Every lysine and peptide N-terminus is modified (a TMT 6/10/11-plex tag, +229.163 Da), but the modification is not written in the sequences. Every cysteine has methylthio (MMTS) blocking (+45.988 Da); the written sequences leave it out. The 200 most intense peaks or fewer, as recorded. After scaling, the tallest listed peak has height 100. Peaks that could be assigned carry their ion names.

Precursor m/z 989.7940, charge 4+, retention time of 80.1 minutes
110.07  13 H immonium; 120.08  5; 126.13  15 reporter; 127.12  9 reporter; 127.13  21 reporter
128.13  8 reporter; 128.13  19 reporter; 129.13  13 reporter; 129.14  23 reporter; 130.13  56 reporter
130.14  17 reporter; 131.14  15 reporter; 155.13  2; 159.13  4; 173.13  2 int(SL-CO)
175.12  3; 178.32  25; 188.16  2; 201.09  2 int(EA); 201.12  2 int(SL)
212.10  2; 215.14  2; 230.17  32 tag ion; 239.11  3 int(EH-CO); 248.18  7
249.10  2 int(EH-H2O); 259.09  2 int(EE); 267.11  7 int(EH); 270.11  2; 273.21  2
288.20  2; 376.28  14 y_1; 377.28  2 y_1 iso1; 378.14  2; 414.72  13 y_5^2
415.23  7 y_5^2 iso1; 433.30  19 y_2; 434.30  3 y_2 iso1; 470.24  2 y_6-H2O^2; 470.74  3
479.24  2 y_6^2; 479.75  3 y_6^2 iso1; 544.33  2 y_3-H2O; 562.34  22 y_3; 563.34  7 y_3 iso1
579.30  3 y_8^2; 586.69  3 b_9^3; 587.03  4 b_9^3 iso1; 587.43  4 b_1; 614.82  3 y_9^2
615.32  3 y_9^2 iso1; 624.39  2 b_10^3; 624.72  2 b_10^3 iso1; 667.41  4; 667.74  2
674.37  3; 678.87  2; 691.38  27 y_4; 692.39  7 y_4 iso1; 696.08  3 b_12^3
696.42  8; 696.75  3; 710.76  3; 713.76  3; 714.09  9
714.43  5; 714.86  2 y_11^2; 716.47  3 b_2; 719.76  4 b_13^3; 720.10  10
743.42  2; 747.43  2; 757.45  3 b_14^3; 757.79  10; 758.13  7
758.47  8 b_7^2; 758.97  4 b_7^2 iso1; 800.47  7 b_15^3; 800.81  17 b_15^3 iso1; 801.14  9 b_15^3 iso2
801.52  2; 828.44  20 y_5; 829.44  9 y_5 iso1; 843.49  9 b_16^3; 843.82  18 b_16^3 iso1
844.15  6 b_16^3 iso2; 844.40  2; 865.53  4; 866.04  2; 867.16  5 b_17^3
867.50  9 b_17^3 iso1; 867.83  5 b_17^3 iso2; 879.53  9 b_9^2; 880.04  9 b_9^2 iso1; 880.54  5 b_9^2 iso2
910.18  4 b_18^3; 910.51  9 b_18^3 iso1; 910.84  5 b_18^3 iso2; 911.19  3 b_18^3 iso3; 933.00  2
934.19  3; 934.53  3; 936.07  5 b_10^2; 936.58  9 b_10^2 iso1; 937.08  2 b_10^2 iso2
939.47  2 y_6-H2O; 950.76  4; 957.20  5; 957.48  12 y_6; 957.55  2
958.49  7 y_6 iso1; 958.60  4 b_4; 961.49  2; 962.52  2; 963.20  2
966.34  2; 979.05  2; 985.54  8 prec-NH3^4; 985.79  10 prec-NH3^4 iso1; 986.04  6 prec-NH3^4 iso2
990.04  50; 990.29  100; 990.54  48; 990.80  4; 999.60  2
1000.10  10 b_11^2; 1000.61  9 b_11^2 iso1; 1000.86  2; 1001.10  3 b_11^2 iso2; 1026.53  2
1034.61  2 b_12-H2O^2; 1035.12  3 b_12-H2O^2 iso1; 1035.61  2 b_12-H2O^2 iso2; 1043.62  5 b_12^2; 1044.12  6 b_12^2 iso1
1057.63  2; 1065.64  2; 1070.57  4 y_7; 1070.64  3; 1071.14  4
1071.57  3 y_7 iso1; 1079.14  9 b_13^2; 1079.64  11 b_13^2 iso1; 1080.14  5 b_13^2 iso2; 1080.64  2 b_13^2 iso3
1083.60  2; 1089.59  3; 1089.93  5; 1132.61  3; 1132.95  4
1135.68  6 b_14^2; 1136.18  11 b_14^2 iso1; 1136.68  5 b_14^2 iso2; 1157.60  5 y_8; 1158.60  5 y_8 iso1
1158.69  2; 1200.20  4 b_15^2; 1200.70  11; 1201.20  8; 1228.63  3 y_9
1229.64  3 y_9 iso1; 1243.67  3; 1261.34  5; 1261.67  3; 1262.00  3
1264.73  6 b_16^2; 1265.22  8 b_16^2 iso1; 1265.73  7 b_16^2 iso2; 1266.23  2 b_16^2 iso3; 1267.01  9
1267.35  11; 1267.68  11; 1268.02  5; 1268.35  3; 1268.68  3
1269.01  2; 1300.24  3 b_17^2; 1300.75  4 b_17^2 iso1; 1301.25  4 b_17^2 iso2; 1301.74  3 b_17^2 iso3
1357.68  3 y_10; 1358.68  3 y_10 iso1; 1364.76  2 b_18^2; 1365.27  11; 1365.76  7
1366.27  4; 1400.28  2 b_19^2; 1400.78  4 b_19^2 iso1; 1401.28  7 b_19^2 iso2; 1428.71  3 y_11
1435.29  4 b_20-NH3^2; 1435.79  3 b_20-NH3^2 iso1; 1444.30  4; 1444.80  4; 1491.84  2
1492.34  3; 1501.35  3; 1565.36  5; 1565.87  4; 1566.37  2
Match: KQ[Deamidated]LEAEKLELQSALEEAEASLEHEEGK (confidence 0.98)
Error: +0.5 ppm
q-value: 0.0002
Protein match: Myosin-7 (Myh7, Q91Z83)
Taxon: Mus musculus
Measured neutral mass: 3955.147 Da
Stretches of unproven order: L3-E4, A5-K7, L8-E9

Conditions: Origin (species): Mus musculus. Digestion: trypsin. Instrument of acquisition: Orbitrap Fusion Lumos.